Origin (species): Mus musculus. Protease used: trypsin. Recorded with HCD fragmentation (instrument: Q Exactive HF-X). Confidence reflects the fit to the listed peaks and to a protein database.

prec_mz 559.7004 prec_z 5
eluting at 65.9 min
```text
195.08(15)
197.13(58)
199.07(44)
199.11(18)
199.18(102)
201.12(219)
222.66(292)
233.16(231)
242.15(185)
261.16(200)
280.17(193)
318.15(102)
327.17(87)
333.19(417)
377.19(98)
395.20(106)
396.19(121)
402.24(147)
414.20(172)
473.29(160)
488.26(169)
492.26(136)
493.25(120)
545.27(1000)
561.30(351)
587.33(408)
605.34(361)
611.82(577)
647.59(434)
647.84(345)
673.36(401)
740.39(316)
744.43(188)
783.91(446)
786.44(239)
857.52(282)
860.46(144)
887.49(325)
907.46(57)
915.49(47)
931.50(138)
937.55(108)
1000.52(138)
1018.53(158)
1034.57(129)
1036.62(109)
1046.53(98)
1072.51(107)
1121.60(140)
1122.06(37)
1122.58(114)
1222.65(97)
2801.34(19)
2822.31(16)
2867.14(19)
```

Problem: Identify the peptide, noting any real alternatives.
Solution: LPHASVPSAASPLSSGLTSFTLKPDGTR (0.99)

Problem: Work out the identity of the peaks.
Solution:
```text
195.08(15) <n/a>
197.13(58) <int. VP>
199.07(44) <n/a>
199.11(18) <n/a>
199.18(102) <n/a>
201.12(219) <int. LS>
222.66(292) <n/a>
233.16(231) <n/a>
242.15(185) <n/a>
261.16(200) <n/a>
280.17(193) <n/a>
318.15(102) <n/a>
327.17(87) <int. PSAA>
333.19(417) <y3>
377.19(98) <n/a>
395.20(106) <int. HASV>
396.19(121) <n/a>
402.24(147) <n/a>
414.20(172) <int. PSAAS>
473.29(160) <n/a>
488.26(169) <b5-H2O>
492.26(136) <int. PHASV>
493.25(120) <n/a>
545.27(1000) <y5>
561.30(351) <y10(2+)>
587.33(408) <b6-H2O>
605.34(361) <b6>
611.82(577) <y11(2+)>
647.59(434) <n/a>
647.84(345) <n/a>
673.36(401) <y6>
740.39(316) <y14(2+)>
744.43(188) <n/a>
783.91(446) <y15(2+)>
786.44(239) <y7>
857.52(282) <n/a>
860.46(144) <b9>
887.49(325) <y8>
907.46(57) <n/a>
915.49(47) <n/a>
931.50(138) <b10>
937.55(108) <n/a>
1000.52(138) <b11-H2O>
1018.53(158) <b11>
1034.57(129) <y9>
1036.62(109) <n/a>
1046.53(98) <n/a>
1072.51(107) <n/a>
1121.60(140) <y10>
1122.06(37) <n/a>
1122.58(114) <n/a>
1222.65(97) <y11>
2801.34(19) <n/a>
2822.31(16) <n/a>
2867.14(19) <n/a>
```